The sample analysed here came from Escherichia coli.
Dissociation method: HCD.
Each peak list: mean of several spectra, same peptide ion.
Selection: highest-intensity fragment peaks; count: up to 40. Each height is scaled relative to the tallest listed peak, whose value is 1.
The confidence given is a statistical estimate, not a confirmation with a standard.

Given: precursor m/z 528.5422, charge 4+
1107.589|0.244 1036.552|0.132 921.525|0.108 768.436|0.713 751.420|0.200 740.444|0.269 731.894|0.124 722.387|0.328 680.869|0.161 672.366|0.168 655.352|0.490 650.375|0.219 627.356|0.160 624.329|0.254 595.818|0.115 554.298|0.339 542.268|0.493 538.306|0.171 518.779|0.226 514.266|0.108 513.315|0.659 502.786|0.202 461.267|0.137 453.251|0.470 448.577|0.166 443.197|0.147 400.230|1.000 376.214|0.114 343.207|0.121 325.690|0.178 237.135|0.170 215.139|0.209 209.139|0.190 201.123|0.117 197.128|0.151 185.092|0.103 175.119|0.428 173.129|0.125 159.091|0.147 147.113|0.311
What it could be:
1) RDGNVIIHVAN[Deamidated]GITHIGPAR (99%)
PTMs: deamidation on N11 | Intensity explained: 91% | Protein match: 2-dehydropantoate 2-reductase (panE, P0A9J4) | Protein positions: 124-143 | Organism: Escherichia coli | Order not fixed by the main ion series: R1-N4, P18-A19
Interpreted peaks:
y1 175.12
int. IT-18 197.13
int. HV-28 209.14
int. IT 215.14
int. HV 237.14
y6^2 325.69
y3 343.21
y7^2 376.21
y4 400.23
b4 443.20
y13^3 448.58
b8^2 453.25
y9^2 461.27
b9^2 502.79
y5 513.32
a5 514.27
y10^2 518.78
b10^2 538.31
b5 542.27
y11^2 554.30
b11^2 595.82
b12^2 624.33
a6 627.36
y6 650.38
b6 655.35
y13^2 672.37
b13^2 680.87
b14-18^2 722.39
a7 740.44
y7 751.42
b7 768.44
y9 921.53
y10 1036.55
y11 1107.59